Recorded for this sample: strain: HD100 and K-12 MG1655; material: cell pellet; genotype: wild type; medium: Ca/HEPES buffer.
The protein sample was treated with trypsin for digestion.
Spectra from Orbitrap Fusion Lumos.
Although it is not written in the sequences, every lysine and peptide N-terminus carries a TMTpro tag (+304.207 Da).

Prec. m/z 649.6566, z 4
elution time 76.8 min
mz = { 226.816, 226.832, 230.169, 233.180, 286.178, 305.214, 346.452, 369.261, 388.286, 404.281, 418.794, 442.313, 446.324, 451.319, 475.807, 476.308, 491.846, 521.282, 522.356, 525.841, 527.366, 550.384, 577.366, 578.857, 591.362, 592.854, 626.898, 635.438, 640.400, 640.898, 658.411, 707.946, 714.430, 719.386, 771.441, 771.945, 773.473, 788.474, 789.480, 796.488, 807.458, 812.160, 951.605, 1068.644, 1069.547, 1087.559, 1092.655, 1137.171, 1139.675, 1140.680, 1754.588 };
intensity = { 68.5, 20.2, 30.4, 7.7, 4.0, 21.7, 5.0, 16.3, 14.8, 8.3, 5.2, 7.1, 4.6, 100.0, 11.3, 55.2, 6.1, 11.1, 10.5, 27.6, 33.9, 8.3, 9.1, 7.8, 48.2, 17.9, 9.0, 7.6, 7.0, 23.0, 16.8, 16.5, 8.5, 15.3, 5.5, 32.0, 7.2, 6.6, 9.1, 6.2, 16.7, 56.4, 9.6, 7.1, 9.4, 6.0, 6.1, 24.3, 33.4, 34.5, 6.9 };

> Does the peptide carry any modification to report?
No, none to report.

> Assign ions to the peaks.
y1 451.319; y2++ 442.313; y3++ 491.846; y4++ 527.366; y6++ 658.411; y7++ 707.946; y8++ 773.473; b1++ 369.261; b2++ 418.794; b3 951.605; b3++ 476.308; b4++ 525.841; b5++ 591.362; b6++ 640.898; b7++ 714.430; b8++ 771.945; b9++ 807.458; tag ion 305.214

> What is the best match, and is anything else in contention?
KVDVMVFDAVKK
ID confidence: very high, 99%

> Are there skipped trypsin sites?
2 skipped, after K1 and K11.

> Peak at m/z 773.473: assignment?
Ion: y8++. m/z: 773.473. Corresponds to the last 8 residues (MVFDAVKK), charge 2+.